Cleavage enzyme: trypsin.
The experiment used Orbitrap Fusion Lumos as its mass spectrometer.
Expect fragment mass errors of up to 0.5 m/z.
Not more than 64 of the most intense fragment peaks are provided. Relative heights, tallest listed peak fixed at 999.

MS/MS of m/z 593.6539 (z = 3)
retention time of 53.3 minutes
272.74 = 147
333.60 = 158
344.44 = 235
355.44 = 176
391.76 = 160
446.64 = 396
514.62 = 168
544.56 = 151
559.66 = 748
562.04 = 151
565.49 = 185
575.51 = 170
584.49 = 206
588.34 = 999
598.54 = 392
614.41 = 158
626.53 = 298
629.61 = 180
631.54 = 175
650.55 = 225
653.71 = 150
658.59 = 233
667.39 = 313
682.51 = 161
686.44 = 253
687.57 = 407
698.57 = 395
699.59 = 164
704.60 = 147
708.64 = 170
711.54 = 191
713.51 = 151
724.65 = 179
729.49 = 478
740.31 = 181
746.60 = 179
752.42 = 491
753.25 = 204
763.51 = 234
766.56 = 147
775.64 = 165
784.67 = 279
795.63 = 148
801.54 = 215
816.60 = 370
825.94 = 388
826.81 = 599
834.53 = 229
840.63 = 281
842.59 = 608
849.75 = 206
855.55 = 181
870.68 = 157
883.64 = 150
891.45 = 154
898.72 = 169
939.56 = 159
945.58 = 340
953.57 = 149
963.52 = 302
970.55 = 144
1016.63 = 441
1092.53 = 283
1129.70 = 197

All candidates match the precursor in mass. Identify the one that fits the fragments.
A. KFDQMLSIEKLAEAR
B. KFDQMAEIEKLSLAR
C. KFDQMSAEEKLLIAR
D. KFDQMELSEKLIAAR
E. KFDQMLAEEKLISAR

KFDQMLAEEKLISAR, listed as E.

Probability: 0.99
Ions assigned:
| m/z | ion |
|---|---|
| 752.42 | y13^2 |
| 1016.63 | y9 |
| 687.57 | y6 |
| 825.94 | y14^2 |
| 816.60 | y7 |
| 945.58 | y8 |
| 667.39 | b11^2 |
| 963.52 | b8 |
| 1092.53 | b9 |
| 344.44 | y6^2 |
| 763.51 | b6 |
| 658.59 | b11-H2O^2 |
| 834.53 | b7 |
| 1129.70 | y10 |
| 565.49 | y10^2 |